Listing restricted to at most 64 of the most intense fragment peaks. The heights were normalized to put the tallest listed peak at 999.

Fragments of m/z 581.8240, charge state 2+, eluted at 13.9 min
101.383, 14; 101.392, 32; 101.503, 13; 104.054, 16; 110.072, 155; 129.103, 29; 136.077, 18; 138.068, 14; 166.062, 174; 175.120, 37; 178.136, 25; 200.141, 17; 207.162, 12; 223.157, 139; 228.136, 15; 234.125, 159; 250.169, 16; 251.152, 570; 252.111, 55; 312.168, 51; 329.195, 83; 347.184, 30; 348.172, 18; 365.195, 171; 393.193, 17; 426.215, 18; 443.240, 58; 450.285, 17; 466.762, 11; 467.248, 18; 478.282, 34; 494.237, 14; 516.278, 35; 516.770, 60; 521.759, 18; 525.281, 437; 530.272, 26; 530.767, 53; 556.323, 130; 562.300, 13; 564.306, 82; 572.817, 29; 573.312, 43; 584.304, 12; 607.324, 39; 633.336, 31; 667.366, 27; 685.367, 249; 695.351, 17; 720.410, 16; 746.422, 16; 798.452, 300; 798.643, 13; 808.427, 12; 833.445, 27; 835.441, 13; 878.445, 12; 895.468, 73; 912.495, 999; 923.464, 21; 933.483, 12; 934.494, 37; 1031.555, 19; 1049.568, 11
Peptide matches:
* LHNIELNPGR (99%)
PTMs: none
Elemental formula: C50H83N17O15
Precursor error: +6.9 ppm
Bonds covered: 8 of 9
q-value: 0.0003
Precursor neutral mass: 1161.633 Da
Termini: one end was not made by the enzyme
Peak annotations: imm(H) 110.07 | y_1 175.12 | int. NI-CO 200.14 | a_2 223.16 | int. NI 228.14 | b_2 251.15 | int. HN 252.11 | y_3-NH3 312.17 | y_3 329.20 | b_3-H2O 347.18 | b_3-NH3 348.17 | b_3 365.20 | y_4-NH3 426.22 | y_4 443.24 | a_4 450.29 | b_4 478.28 | int. HNIE 494.24 | y_9-H2O(2+) 516.28 | y_9-NH3(2+) 516.77 | y_9(2+) 525.28 | y_5 556.32 | prec-H2O(2+) 572.82 | prec-NH3(2+) 573.31 | b_5 607.32 | y_6 685.37 | b_6 720.41 | y_7 798.45 | y_8-NH3 895.47 | y_8 912.50

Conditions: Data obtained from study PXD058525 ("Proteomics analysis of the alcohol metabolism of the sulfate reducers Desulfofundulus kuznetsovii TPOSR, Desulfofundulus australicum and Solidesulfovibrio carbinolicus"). Sample details: material: cells; genotype: wild type; treatment: electron donor: ethanol; dose: 20 mM; medium: sulfate basal medium with cobalt and vitamin B12; time: mid-exponential phase. The sample was digested using trypsin. Data were collected with HCD fragmentation on Orbitrap Exploris 480.